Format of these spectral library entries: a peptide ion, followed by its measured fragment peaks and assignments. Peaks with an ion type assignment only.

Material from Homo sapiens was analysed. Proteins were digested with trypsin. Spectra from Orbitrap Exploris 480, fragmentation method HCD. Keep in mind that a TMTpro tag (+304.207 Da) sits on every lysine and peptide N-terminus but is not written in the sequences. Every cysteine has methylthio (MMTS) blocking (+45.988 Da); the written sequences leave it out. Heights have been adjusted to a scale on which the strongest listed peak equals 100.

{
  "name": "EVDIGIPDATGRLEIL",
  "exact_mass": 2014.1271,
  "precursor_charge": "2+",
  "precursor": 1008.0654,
  "masses": [305.2147, 406.2625, 434.2569, 533.3258, 648.3525, 700.4376, 818.4587, 872.5204, 903.5486, 931.5441, 1084.5981, 1143.6293, 1254.7111, 1367.7892, 1482.8164, 1581.8905],
  "heights": [9, 9, 36, 12, 55, 16, 56, 100, 12, 24, 37, 8, 30, 70, 8, 16],
  "ion": ["intact tag", "a1", "b1", "b2", "b3", "y6", "b5", "y8", "a6", "b6", "y10", "b8", "y12", "y13", "y14", "y15"]
}
Match confidence: 98%

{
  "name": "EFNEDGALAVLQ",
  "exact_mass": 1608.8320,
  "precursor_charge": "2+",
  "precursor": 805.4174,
  "masses": [120.0811, 147.0768, 157.1339, 185.1288, 243.1346, 244.0936, 260.1612, 305.2150, 406.2633, 434.2575, 553.3342, 581.3248, 695.3694, 824.4122, 939.4382, 996.4605, 1039.5032, 1067.4979, 1180.5867],
  "heights": [24, 71, 6, 6, 8, 8, 34, 18, 6, 48, 5, 25, 25, 10, 20, 52, 22, 100, 18],
  "ion": ["imm(F)", "y1", "internal AL-CO", "internal AL", "y2-NH3", "internal NE", "y2", "intact tag", "a1", "b1", "a2", "b2", "b3", "b4", "b5", "b6", "a7", "b7", "b8"]
}
Match confidence: 99%